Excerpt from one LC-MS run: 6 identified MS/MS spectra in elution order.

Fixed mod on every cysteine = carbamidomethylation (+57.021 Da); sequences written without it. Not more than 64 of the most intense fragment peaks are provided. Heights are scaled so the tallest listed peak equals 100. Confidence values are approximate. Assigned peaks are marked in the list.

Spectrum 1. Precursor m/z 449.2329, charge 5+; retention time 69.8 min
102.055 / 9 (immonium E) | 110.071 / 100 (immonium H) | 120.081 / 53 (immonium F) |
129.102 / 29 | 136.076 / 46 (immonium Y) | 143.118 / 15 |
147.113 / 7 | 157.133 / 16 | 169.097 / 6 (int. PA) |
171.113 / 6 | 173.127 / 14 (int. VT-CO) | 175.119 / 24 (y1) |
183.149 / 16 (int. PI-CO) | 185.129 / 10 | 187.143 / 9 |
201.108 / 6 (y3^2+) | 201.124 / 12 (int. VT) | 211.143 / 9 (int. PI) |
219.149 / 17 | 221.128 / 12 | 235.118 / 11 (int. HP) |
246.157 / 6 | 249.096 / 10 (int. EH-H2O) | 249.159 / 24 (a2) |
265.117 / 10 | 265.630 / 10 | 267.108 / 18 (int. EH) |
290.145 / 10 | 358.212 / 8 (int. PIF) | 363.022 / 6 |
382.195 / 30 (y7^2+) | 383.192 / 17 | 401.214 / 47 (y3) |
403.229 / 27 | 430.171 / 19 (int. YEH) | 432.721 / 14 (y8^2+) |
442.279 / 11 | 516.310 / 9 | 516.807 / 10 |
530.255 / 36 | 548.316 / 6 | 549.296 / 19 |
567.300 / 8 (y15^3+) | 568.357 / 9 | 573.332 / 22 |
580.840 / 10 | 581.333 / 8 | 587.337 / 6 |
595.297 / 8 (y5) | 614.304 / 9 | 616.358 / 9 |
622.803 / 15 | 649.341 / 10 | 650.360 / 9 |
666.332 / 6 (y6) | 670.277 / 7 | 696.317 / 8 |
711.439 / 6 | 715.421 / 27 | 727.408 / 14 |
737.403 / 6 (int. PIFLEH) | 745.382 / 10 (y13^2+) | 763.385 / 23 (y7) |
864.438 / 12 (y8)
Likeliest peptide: LYEHPIFLEHVTPAGHPER, strong
Molecular formula: C104H152N28O28; Precursor error: -2.2 ppm

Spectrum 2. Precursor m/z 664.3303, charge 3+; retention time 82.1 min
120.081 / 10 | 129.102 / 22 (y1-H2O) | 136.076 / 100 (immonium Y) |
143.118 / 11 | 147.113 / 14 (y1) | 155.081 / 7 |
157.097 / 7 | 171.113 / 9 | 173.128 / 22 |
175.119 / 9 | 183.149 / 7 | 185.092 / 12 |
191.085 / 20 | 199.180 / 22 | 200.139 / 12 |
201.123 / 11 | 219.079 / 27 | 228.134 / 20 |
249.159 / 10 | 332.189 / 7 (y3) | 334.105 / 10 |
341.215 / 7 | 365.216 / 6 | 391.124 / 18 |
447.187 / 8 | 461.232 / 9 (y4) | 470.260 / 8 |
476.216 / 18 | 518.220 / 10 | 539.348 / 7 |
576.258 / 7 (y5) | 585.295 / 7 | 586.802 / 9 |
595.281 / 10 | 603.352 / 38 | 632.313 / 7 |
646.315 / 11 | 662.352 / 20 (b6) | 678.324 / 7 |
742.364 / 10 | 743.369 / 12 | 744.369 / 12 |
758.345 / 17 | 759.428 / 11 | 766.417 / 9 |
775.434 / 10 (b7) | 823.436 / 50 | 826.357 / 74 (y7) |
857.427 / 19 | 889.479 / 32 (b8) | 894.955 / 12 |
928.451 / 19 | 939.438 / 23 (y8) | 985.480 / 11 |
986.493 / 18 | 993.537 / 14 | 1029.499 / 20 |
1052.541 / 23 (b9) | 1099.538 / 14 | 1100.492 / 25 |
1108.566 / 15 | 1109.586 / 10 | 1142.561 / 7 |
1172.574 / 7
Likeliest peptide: KVAEAYLNYLYSDEGQK, very strong
Molecular formula: C90H135N21O30; Precursor error: +0.4 ppm
Likely also present: SPLTAVYGYAER (2+, m/z 663.84): y1 175.119, b2 185.092, b5 470.260, y5 595.281, y6 758.345, y8 928.451, y9 1029.499

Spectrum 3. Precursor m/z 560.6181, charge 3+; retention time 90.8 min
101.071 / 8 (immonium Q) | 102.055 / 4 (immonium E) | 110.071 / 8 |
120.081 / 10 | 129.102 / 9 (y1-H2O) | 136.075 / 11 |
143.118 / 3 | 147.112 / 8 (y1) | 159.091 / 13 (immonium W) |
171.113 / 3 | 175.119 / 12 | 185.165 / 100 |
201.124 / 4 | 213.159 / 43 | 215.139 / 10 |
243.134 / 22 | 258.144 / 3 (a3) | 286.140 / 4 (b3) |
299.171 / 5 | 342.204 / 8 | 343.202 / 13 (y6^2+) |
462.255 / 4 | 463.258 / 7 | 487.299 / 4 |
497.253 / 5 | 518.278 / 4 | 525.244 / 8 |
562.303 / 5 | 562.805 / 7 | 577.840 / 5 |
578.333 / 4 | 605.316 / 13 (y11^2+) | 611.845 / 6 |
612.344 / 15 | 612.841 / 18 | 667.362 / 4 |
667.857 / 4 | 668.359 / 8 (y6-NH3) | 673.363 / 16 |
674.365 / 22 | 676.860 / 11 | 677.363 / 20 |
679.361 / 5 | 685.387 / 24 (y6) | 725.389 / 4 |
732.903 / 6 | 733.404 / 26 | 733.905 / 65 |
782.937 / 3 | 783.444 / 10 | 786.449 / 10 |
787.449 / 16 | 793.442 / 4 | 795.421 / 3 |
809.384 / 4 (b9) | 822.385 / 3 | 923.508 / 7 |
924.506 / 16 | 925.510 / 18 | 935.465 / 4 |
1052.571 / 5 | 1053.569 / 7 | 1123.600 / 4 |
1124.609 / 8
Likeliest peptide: GDLGQPPSGWPEALQK, strong
Molecular formula: C75H114N20O24; Precursor error: +0.6 ppm
Likely also present: LVLEVAQHLGENVVR (3+, m/z 559.32): y1 175.119, b2 213.159, y4 487.299, y6 673.363, y7 786.449, y8 923.508

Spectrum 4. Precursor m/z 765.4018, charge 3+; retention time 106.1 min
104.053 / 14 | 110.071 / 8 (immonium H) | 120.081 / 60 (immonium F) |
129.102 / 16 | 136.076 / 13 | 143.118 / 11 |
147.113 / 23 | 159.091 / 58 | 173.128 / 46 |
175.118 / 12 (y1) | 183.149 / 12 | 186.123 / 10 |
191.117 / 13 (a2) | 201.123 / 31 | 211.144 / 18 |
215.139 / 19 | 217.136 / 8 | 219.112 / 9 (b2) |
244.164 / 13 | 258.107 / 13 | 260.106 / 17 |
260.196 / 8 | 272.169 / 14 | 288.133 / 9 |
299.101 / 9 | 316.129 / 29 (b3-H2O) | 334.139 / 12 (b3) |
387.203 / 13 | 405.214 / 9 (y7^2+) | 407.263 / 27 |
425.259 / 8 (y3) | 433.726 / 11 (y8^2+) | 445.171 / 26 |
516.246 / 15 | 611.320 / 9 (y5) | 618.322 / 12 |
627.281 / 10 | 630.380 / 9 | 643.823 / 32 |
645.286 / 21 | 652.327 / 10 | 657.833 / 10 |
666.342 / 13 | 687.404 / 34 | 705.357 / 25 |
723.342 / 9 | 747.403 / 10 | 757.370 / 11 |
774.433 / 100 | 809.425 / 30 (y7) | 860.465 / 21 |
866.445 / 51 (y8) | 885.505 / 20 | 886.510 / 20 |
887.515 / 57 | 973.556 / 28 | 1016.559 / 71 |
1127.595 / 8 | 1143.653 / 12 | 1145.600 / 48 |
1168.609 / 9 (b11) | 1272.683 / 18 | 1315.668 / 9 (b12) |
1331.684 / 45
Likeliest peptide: FADILEAHGITFIGPTADHIR, strong
Molecular formula: C105H160N28O30; Precursor error: -0.8 ppm

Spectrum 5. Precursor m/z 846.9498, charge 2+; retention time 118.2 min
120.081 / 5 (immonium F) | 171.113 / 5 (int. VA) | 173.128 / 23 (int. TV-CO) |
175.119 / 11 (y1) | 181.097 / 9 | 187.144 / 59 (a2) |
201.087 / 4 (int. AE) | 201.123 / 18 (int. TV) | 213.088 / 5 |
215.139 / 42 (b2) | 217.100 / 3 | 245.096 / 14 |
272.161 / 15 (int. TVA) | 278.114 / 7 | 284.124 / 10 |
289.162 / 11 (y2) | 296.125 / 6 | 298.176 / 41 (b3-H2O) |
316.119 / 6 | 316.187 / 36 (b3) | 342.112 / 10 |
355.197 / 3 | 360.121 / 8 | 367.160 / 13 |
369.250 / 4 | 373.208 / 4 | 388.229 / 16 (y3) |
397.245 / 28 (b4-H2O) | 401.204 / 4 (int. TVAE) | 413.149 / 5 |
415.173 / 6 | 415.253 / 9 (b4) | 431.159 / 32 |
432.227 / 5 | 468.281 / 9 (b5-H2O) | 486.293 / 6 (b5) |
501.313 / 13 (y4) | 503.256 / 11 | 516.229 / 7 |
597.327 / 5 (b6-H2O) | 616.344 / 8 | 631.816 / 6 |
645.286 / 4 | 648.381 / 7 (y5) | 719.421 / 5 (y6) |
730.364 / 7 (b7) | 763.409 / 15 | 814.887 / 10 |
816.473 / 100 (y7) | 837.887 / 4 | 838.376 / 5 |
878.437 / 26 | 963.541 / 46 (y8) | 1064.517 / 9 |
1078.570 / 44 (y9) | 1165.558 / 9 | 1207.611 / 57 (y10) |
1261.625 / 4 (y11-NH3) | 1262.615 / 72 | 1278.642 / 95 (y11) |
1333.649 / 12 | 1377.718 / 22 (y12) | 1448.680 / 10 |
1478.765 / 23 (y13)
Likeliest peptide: TITVAEDFPAFIVNR, very strong
Molecular formula: C78H121N19O23; Precursor error: -1.9 ppm
Likely also present: M[Oxidation]PDAPTWDFIADAAR (2+, m/z 846.89): b2 245.096, b3 360.121, b4 431.159, y5 503.256, y6 616.344, y7 763.409, y8 878.437, y9 1064.517, y10 1165.558, y11 1262.615, y12 1333.649, y13 1448.680

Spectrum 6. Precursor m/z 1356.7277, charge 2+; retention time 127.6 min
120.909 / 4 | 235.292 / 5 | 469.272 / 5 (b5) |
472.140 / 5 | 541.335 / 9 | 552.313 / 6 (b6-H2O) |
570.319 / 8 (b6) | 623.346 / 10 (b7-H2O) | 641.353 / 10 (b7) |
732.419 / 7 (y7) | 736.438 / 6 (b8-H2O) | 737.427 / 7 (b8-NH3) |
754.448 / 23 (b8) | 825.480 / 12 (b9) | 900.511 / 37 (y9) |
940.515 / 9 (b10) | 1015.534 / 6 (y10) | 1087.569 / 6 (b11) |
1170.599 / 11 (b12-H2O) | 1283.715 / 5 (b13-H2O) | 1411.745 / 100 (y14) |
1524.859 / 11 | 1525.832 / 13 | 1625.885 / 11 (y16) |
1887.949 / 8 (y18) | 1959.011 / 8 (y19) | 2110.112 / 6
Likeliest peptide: AVNALTALADFTIPEGLDPATQTLAAK, strong
Molecular formula: C121H198N30O40; Precursor error: +1.0 ppm

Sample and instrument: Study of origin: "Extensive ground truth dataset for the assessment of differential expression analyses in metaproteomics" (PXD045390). The proteins underwent trypsin digestion. The measurements used Orbitrap Exploris 480 as the mass spectrometer and HCD for fragmentation.